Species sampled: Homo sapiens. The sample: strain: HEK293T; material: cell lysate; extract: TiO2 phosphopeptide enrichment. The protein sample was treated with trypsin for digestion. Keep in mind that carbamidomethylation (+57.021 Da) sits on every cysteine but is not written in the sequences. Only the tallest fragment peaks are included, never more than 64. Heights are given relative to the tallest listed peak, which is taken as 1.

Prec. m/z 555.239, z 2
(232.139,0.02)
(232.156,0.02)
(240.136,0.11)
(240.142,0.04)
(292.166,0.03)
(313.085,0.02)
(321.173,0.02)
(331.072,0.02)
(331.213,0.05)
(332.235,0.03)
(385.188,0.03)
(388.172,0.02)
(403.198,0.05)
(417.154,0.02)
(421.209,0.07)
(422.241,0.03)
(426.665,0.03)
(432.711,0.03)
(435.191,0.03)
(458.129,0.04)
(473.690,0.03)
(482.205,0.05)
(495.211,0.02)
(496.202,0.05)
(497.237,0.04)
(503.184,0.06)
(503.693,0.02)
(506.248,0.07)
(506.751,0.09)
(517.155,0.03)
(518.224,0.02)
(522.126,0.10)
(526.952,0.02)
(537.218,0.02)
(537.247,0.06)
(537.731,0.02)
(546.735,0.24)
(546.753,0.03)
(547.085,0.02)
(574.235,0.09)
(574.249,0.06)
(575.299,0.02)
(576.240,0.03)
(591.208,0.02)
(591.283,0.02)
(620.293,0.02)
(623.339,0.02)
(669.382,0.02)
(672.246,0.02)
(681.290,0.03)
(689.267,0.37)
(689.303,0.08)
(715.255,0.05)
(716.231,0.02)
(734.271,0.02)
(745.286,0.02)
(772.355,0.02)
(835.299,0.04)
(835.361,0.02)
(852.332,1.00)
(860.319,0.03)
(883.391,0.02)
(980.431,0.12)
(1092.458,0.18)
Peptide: EKYDY[+79.9663]VGR - 99%
Elemental formula: C46H69N12O18P; Calculated monoisotopic mass: 1108.4590 Da; Matched intensity: 58%; Bond coverage: 6 of 7; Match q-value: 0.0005; Species: Homo sapiens
Assignments: 232.139: y(2); 240.136: b(2)-H2O; 292.166: KY internal; 331.213: y(3); 403.198: b(3)-H2O; 421.209: b(3); 426.665: y(6)++; 482.205: y(7)-NH3++; 506.248: precursor-H3PO4++; 506.751: precursor-H3PO4++ M+1; 518.224: b(4)-H2O; 522.126: YDY[+79.9663] internal; 574.235: y(4); 672.246: y(5)-NH3; 689.267: y(5); 835.299: y(6)-NH3; 852.332: y(6); 860.319: b(6)-H2O; 980.431: y(7)